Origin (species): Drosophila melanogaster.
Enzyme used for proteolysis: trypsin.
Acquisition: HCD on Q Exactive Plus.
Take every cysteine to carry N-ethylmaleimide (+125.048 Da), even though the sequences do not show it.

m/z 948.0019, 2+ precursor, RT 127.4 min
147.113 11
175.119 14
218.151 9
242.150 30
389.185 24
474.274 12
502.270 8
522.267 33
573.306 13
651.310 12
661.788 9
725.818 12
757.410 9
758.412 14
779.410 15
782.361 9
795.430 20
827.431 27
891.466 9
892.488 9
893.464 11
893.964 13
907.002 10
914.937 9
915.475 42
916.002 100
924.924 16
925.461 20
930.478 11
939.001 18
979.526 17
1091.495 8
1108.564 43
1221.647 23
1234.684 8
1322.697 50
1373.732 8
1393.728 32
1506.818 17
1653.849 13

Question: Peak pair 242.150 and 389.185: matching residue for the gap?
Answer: Here the gap is 147.035, a match for methionine (M) with oxidation with its residue mass of 147.035.

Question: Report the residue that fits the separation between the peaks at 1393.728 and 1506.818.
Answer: The step is 113.090; leucine or isoleucine (L/I) has residue mass 113.084 and matches it.

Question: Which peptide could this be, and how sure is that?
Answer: LQM[Oxidation]LATIESIKESPYR - almost certain, 99%

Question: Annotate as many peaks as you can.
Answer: 175.119: y1; 522.267: y4; 651.310: y5; 779.410: y6; 892.488: y7; 979.526: y8; 1108.564: y9; 1221.647: y10; 1322.697: y11; 1393.728: y12; 1506.818: y13; 1653.849: y14; 827.431: y14(2+); 891.466: y15(2+); 242.150: b2; 389.185: b3; 502.270: b4; 573.306: b5; 1373.732: b12; 795.430: y14-64(2+); 474.274: a4; 916.002: prec-64(2+); 939.001: prec-18(2+)

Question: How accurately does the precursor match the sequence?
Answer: The m/z should be 948.0008 in theory, so the error is +1.2 ppm.

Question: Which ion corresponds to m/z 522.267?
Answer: The peak at m/z 522.267 is the ion y4, which here means the last 4 residues (SPYR), charge 1+.

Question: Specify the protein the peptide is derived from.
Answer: HMG-coA reductase degradation 3, isoform A (Hrd3, Q9V415), residues 673 to 688.

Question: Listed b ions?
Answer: b2, b3, b4, b5 and b12.